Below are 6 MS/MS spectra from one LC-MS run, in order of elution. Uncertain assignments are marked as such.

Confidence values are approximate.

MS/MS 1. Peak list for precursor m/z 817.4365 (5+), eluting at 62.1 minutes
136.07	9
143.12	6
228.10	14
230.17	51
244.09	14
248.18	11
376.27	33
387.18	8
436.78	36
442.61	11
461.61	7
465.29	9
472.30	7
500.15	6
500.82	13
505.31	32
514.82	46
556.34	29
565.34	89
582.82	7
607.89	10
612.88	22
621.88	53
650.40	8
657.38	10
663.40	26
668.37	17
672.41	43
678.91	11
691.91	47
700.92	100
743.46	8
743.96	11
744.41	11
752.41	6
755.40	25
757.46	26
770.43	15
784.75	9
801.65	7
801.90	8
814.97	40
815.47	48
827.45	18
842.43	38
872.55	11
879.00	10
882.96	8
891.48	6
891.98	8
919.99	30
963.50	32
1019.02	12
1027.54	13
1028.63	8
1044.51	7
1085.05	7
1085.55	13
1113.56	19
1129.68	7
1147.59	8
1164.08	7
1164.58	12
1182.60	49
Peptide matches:
1) [+229.1629]-K[+229.1629]AVDGVTLTGIN[+0.9840]QTGDQSGQNK[+229.1629]PGSVSSYEK[+229.1629]	0.85
2) another sequence or form	0.15
Bond coverage: 25 of 30; Measured neutral mass: 4082.146 Da; Order taken from the database: K1-D4, G24-V26
Labelled peaks: immonium Y (136.07); tag ion (230.17); int(N[+0.9840]Q) (244.09); y1+ (376.27); int(TGIN[+0.9840]) (387.18); b4++ (436.78); b5++ (465.29); int(NK[+229.1629]) (472.30); y2+ (505.31); b6++ (514.82); b7-H2O++ (556.34); b7++ (565.34); b8-H2O++ (612.88); b8++ (621.88); int(GQNK[+229.1629]) (657.38); b9-H2O++ (663.40); y3+ (668.37); b9++ (672.41); b10-H2O++ (691.91); b10++ (700.92); y4+ (755.40); b11++ (757.46); y10++ (770.43); b12++ (814.97); b12++ iso1 (815.47); y11++ (827.45); y5+ (842.43); b4+ (872.55); b13++ (879.00); y12-NH3++ (882.96); y12++ (891.48); y12++ iso1 (891.98); y13++ (919.99); y14++ (963.50); y15-NH3++ (1019.02); y15++ (1027.54); b6+ (1028.63); y16++ (1085.05); y8+ (1085.55); y17++ (1113.56); b7+ (1129.68); y18++ (1164.08); y18++ iso1 (1164.58); y9+ (1182.60)

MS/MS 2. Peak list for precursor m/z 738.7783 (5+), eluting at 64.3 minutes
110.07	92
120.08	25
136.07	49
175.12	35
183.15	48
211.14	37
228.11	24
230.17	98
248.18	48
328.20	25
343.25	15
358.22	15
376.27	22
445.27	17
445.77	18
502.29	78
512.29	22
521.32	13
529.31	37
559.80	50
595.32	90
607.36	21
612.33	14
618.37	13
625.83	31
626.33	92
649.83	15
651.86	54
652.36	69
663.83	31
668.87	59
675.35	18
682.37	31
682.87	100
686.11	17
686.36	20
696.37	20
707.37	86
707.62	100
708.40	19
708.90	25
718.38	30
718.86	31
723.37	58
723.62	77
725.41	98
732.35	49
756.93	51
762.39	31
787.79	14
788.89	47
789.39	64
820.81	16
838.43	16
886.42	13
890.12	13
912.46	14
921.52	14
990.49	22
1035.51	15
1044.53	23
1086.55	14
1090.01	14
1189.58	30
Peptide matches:
1) [+229.1629]-GAPGYSLDQAHHLPIEM[+15.9949]DPLIAN[+0.9840]NSGVNK[+229.1629]R	0.55
2) [+229.1629]-GAPGYSLDQAHHLPIEM[+15.9949]DPLIANN[+0.9840]SGVNK[+229.1629]R	0.35
3) [+229.1629]-GAPGYSLDQAHHLPIEM[+15.9949]DPLIANNSGVN[+0.9840]K[+229.1629]R	0.05
Too few site-determining ions to place the modification firmly.
Measured neutral mass: 3688.855 Da
Labelled peaks for the first candidate: immonium H (110.07); immonium Y (136.07); y1+ (175.12); tag ion (230.17); b2+ (358.22); y6++ (445.27); y6++ iso1 (445.77); y7++ (502.29); b4+ (512.29); y8++ (559.80); y9++ (595.32); y10++ (651.86); y10++ iso1 (652.36); b11++ (663.83); b5+ (675.35); y11++ (708.40); y11++ iso1 (708.90); b12++ (732.35); y12++ (756.93); b6+ (762.39); b13++ (788.89); b13++ iso1 (789.39); b8+ (990.49); b10+ (1189.58)

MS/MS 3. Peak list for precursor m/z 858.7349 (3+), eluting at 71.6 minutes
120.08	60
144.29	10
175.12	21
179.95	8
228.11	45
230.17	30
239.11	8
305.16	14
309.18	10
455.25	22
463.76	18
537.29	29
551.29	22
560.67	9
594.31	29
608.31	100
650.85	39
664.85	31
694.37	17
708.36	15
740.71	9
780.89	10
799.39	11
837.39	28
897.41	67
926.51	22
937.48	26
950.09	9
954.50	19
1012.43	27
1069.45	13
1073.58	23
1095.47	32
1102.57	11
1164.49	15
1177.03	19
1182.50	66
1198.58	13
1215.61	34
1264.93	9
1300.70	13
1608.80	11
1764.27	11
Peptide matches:
1) [+229.1629]-S[-18.0106]VREDGVFNISM[+15.9949]DNTC[+57.0215]SLFR	0.20
2) [+229.1629]-SVRED[-18.0106]GVFNISM[+15.9949]DNTC[+57.0215]SLFR	0.10
3) [+229.1629]-SVRE[-18.0106]DGVFNISM[+15.9949]DNTC[+57.0215]SLFR	0.05
4) another sequence or form	0.65
Too few site-determining ions to place the modification firmly.
Measured neutral mass: 2573.183 Da
Labelled peaks for the first candidate: immonium F (120.08); y1+ (175.12); tag ion (230.17); y2-NH3+ (305.16); b8++ (551.29); b9++ (608.31); b10++ (664.85); b11++ (708.36); y7+ (897.41); a7+ (926.51); b7-NH3+ (937.48); b7+ (954.50); y8+ (1012.43); y9-CH4SO+ (1095.47); y10-CH4SO+ (1182.50); b9-NH3+ (1198.58); b9+ (1215.61)

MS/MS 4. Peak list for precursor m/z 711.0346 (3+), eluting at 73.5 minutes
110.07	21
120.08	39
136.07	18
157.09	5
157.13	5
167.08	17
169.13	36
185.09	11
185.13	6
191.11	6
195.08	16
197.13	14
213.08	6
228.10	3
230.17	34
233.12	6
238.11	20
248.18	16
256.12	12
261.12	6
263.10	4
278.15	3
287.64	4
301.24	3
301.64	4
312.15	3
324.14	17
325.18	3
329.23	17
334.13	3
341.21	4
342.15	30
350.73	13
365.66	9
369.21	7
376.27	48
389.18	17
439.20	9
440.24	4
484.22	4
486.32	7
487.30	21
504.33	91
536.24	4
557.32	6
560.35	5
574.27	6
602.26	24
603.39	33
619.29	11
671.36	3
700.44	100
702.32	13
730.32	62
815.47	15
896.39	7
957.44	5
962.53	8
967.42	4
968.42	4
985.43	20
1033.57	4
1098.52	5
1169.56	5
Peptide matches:
1) HGFPYQPSALAFDPVQK[+229.1629]	0.99
Bond coverage: 13 of 16; Measured neutral mass: 2130.082 Da; Order taken from the database: H1-G2, P7-A9
Labelled peaks: immonium H (110.07); immonium F (120.08); immonium Y (136.07); int(PS-CO) (157.09); int(AL-CO) (157.13); int(PS-H2O) (167.08); int(PV-CO) (169.13); int(PS) (185.09); int(AL) (185.13); b2+ (195.08); int(PV) (197.13); int(DP) (213.08); tag ion (230.17); int(PY-CO) (233.12); int(PSA-H2O) (238.11); int(PSA) (256.12); int(PY) (261.12); int(FD) (263.10); b5++ (301.64); int(DPV) (312.15); b3-H2O+ (324.14); int(PVQ) (325.18); int(AFD) (334.13); b3+ (342.15); y4++ (350.73); b6++ (365.66); int(PSAL) (369.21); y1+ (376.27); int(PYQ) (389.18); b4+ (439.20); int(PSALA) (440.24); b9-H2O++ (484.22); y2-H2O+ (486.32); y2-NH3+ (487.30); y2+ (504.33); int(FPYQ) (536.24); a5+ (574.27); b5+ (602.26); y3+ (603.39); y4+ (700.44); a6+ (702.32); b6+ (730.32); y5+ (815.47); b8-H2O+ (896.39); a9+ (957.44); y6+ (962.53); b9-H2O+ (967.42); b9-H2O+ iso1 (968.42); b9+ (985.43); y7+ (1033.57); b10+ (1098.52); b11+ (1169.56)

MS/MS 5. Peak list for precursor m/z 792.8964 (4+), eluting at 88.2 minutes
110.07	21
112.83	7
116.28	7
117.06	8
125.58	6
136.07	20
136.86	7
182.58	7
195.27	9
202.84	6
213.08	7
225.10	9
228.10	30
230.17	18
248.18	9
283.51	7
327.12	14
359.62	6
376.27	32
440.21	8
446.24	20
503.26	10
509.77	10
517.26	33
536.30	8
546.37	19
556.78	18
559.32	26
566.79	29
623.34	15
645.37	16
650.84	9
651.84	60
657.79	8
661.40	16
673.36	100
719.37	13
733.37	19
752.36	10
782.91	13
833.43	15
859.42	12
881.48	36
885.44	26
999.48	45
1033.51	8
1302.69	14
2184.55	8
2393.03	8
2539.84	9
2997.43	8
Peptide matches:
1) [+229.1629]-ERNFAGEVLGYVTPWN[+0.9840]SHGYDVAK[+229.1629]	0.90
Bond coverage: 13 of 23; Measured neutral mass: 3167.556 Da; Order taken from the database: E1-R2, N3-E7, P14-S17, G19-Y20, V22-A23
Labelled peaks: immonium H (110.07); immonium Y (136.07); int(SH) (225.10); tag ion (230.17); y1+ (376.27); y7++ (509.77); b7++ (517.26); y3+ (546.37); b8++ (566.79); b9++ (623.34); b10++ (651.84); y4+ (661.40); b11++ (733.37); y11++ (752.36); b12++ (782.91); b13++ (833.43); y6+ (881.48); y22+++ (885.44); b7+ (1033.51); b10+ (1302.69)

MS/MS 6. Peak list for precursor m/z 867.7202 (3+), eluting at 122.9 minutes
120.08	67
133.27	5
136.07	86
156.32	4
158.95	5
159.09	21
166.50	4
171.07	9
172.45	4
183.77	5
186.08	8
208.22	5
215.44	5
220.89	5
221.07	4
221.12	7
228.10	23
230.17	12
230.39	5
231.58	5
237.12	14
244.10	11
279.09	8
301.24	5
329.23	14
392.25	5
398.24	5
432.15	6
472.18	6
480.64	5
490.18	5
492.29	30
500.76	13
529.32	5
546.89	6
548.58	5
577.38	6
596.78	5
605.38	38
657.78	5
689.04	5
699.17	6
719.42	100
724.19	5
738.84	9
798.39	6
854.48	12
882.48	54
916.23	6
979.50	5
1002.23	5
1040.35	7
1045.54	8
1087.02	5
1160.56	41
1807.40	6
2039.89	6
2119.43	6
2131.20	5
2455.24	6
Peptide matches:
1) [+229.1629]-VYINYYDMNAAN[+0.9840]VGWN[+0.9840]GSTFA	0.70
2) [+229.1629]-VYINYYDMN[+0.9840]AANVGWN[+0.9840]GSTFA	0.05
3) another sequence or form	0.25
Too few site-determining ions to place the modification firmly.
Measured neutral mass: 2600.139 Da
Labelled peaks for the first candidate: immonium F (120.08); immonium Y (136.07); immonium W (159.09); int(NA) (186.08); tag ion (230.17); y2+ (237.12); int(GW) (244.10); int(YD) (279.09); a1+ (301.24); b1+ (329.23); int(DMNA) (432.15); b2+ (492.29); a3+ (577.38); b3+ (605.38); b4+ (719.42); a5+ (854.48); b5+ (882.48); b6+ (1045.54); b7+ (1160.56)

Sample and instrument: The analysed material came from Mus musculus. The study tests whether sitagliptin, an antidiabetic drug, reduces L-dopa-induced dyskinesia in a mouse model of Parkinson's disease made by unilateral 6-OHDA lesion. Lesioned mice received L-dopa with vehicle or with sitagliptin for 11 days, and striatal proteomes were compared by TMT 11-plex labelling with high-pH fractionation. Sample conditions: run type: fraction series; material: striatum; mixed conditions: vehicle + L-dopa and sitagliptin + L-dopa; fraction: fraction 05. The enzyme used for digestion was trypsin. Acquired on Orbitrap Exploris 240 with HCD.